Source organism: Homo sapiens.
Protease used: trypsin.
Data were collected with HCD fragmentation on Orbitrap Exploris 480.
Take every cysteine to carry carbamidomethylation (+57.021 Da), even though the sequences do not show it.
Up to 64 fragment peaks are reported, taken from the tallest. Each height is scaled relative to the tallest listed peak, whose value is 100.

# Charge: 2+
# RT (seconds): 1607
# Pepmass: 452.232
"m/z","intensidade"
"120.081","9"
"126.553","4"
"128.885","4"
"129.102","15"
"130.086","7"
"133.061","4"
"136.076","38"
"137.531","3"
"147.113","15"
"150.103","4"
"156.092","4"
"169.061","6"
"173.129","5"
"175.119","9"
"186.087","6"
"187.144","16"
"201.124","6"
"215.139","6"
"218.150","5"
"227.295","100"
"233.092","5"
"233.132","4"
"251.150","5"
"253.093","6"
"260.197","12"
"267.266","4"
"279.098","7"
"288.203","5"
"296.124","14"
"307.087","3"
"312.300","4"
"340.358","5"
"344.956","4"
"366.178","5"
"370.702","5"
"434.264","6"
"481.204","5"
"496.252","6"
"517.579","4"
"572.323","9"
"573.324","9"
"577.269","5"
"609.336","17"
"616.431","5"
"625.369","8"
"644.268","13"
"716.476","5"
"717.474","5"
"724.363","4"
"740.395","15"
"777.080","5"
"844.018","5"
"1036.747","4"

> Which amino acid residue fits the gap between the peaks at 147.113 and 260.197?
The gap equals 113.084 and corresponds to leucine or isoleucine (L/I), which has a residue mass of 113.084.

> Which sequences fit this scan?
DIHDYIK
Chance of being right: 0.85

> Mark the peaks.
* 136.076 = imm. Y
* 129.102 = y1-H2O+
* 147.113 = y1+
* 644.268 = b5+
* 260.197 = y2+
* 130.086 = y1-NH3+
* 201.124 = a2+
* 366.178 = b3+
* 481.204 = b4+